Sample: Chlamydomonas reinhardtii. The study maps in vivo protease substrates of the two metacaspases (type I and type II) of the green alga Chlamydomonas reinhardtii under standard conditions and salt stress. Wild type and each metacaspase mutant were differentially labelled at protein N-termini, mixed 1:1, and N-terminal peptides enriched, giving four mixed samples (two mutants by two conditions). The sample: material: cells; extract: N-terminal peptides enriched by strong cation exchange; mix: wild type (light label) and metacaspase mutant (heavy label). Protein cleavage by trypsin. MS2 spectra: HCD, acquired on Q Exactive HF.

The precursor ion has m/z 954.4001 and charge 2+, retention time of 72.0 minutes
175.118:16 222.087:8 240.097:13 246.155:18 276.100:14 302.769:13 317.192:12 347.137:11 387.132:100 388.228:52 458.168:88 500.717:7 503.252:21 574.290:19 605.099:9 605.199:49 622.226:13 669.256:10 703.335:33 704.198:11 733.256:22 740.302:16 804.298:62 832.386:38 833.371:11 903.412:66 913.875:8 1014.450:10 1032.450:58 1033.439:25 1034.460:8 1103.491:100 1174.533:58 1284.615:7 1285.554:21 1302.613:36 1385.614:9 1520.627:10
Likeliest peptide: QQM[Oxidation]AMQAAEAEEADAAAR [fairly high, 90%]
Modifications: oxidation on M3 | Elemental formula: C74H122N24O31S2 | Calculated monoisotopic mass: 1906.8149 Da | Precursor mass error: -15.3 ppm | Intensity explained: 69% | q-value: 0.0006 | Source protein: Histone deacetylase domain-containing protein (CHLRE_03g162050v5, A0A2K3DWG5) | Location: 673-690 | Neutral mass: 1906.786 Da | Residues the ladder does not order: Q1-Q6
Assignments: 175.118 y1+, 240.097 b2-NH3+, 246.155 y2+, 276.100 int QM[Oxidation], 317.192 y3+, 347.137 int QM[Oxidation]A, 387.132 b3-NH3+, 388.228 y4+, 458.168 b4-NH3+, 503.252 y5+, 574.290 y6+, 703.335 y7+, 832.386 y8+, 903.412 y9+, 1014.450 y10-H2O+, 1032.450 y10+, 1103.491 y11+, 1174.533 y12+, 1285.554 y13-NH3+